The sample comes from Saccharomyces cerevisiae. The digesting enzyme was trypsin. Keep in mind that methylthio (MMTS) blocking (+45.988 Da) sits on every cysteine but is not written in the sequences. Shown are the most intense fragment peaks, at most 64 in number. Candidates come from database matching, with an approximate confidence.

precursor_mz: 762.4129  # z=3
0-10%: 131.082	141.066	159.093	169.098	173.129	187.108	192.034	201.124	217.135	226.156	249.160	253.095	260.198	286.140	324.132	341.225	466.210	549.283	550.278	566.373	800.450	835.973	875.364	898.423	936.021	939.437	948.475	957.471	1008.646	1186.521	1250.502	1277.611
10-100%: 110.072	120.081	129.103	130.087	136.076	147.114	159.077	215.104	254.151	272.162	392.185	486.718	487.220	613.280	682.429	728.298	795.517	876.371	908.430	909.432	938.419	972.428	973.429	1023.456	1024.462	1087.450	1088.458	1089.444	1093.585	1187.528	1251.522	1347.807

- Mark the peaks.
  m/z 215.104: b2
m/z 147.114: y1
m/z 110.072: imm(H)
m/z 129.103: y1-H2O
m/z 682.429: y6
m/z 795.517: y7
m/z 130.087: y1-NH3
m/z 1347.807: y12
m/z 938.419: b9
m/z 1093.585: y20++
m/z 800.450: y14++
m/z 835.973: y15++
m/z 187.108: a2
m/z 286.140: b3
m/z 260.198: y2
m/z 936.021: y17++
m/z 1277.611: b12
m/z 948.475: b18-NH3++

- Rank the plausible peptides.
  VDAESIAHDPLENVLHATIIK
ID confidence: firm

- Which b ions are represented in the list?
  b2, b3, b9 and b12.

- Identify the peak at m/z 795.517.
  m/z 795.517 is assigned as y7, that is, the last 7 residues (LHATIIK), charge 1+.

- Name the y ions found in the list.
  y1, y2, y6, y7, y12, y14, y15, y17 and y20.